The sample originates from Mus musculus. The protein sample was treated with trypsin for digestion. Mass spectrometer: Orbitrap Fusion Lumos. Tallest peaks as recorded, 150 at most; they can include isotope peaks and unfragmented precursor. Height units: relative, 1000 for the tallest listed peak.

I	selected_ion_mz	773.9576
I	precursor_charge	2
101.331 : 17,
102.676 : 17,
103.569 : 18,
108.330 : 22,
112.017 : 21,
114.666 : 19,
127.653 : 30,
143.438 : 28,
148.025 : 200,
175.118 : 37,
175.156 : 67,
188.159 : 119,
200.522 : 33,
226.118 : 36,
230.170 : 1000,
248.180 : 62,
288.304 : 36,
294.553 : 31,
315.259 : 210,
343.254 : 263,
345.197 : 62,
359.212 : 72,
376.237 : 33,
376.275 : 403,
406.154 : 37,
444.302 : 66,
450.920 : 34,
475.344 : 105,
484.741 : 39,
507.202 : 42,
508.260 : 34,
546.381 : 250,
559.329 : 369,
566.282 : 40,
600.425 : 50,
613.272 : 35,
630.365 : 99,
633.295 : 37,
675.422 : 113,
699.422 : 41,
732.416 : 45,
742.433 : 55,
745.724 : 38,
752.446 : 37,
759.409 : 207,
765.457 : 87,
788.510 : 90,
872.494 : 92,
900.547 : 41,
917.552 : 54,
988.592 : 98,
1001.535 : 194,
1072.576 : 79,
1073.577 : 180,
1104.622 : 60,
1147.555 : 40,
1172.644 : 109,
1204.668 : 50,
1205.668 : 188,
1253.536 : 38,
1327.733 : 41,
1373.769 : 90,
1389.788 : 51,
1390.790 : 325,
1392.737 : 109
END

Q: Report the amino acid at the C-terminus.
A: K = lysine.

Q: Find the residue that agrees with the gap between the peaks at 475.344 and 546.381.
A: With a residue mass of 71.037, alanine (A) matches the gap of 71.037.

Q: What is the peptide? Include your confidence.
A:
  [TMT6plex]-ITDAELEAVK[TMT6plex]	99%

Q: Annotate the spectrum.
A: 376.28 y1, 475.34 y2, 546.38 y3, 675.42 y4, 788.51 y5, 917.55 y6, 988.59 y7, 1204.67 y9, 343.25 b1, 444.30 b2, 559.33 b3, 630.37 b4, 759.41 b5, 872.49 b6, 1001.54 b7, 1072.58 b8, 315.26 a1, 230.17 whole tag

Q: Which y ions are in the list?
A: y1, y2, y3, y4, y5, y6, y7 and y9.

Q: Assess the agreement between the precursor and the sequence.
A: We calculate m/z 773.9583, so the error is -0.9 ppm.

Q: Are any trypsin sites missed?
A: There are none.

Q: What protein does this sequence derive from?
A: Solute carrier family 12 member 1 (Slc12a1, P55014), residues 1017 to 1026.